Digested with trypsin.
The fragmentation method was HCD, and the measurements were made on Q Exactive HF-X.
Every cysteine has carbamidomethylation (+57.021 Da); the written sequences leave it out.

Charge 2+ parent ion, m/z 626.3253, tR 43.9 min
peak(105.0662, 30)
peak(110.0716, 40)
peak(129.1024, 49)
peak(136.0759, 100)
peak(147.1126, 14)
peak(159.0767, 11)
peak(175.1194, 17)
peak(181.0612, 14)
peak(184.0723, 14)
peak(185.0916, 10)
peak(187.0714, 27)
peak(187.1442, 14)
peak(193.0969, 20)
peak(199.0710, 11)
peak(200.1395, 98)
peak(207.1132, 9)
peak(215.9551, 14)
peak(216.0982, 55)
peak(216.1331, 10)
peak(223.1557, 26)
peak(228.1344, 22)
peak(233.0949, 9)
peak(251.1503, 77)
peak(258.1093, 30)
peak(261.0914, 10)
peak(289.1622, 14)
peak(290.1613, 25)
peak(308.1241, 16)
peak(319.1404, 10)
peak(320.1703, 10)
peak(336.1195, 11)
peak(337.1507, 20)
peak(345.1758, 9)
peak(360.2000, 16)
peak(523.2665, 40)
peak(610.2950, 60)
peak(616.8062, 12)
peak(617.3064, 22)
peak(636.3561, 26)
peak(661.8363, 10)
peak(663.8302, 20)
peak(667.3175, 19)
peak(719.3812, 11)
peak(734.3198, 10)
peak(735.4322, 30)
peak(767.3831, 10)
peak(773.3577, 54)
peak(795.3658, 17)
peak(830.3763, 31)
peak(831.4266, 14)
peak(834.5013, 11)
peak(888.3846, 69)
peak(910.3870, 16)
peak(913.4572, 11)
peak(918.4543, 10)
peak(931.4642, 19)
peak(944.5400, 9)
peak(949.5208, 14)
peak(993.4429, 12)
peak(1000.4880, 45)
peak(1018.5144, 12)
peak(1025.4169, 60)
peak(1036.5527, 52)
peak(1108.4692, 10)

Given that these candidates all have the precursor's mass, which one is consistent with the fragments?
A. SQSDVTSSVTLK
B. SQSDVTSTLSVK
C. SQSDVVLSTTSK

Final answer: C, SQSDVVLSTTSK.

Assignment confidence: high, 99%
Matched peaks:
147.1126: y1
523.2665: y5
636.3561: y6
735.4322: y7
834.5013: y8
949.5208: y9
1036.5527: y10
216.0982: b2
1018.5144: b10
129.1024: y1-H2O
216.1331: y2-H2O
199.0710: b2-NH3
1000.4880: b10-H2O